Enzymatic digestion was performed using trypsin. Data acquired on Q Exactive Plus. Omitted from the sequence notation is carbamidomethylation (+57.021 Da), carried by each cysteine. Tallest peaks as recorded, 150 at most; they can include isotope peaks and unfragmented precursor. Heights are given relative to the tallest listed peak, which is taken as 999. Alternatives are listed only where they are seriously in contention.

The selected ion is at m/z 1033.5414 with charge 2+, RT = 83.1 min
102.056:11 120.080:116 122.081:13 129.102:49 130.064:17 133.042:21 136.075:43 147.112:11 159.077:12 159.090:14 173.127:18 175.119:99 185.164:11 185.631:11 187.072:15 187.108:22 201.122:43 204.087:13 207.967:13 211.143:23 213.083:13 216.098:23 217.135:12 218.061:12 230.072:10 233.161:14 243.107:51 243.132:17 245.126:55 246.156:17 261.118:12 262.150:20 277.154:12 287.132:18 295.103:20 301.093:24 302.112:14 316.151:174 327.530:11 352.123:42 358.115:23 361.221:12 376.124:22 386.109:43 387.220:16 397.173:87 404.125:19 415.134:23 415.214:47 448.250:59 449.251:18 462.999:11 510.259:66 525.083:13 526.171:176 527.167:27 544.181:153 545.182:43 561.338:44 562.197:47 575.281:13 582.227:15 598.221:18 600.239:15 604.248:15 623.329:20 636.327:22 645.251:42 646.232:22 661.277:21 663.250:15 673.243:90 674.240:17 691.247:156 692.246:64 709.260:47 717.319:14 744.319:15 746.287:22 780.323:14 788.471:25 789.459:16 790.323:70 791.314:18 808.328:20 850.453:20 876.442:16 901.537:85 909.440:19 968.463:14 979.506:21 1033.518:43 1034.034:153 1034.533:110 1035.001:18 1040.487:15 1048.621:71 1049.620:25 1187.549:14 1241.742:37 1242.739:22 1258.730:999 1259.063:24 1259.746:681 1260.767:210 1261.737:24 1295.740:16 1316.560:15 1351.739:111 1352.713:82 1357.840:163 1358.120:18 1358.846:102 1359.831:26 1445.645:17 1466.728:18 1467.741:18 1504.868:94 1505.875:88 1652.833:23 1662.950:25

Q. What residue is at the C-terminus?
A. It is arginine (R).

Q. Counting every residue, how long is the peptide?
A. It has 19 residues.

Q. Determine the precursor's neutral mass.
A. First m/z − 1.00728, then × 2: 2065.068 Da.

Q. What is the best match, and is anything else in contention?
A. EGGCGTFVPLFLNLISSVR, 99%

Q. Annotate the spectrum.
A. y1 at 175.119, y3 at 361.221, y4 at 448.250, y5 at 561.338, y7 at 788.471, y8 at 901.537, y9 at 1048.621, y11 at 1258.730, y12 at 1357.840, y13 at 1504.868, y15 at 1662.950, b2 at 187.072, b4 at 404.125, b6 at 562.197, b7 at 709.260, b8 at 808.328, y11-NH3 at 1241.742, b4-H2O at 386.109, b6-H2O at 544.181, b7-H2O at 691.247, b8-H2O at 790.323, a1 at 102.056, a2 at 159.077, a3 at 216.098, IS-CO internal at 173.127, SV internal at 187.108, IS internal at 201.122, PL internal at 211.143, GC internal at 218.061, imm. F at 120.080, imm. C(cam) at 133.042, y4 M+1 at 449.251, b6-H2O M+1 at 545.182, b7-H2O M+1 at 692.246, y9 M+1 at 1049.620, y11-NH3 M+1 at 1242.739, y12 M+1 at 1358.846, y13 M+1 at 1505.875

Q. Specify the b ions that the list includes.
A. b2, b4, b6, b7 and b8.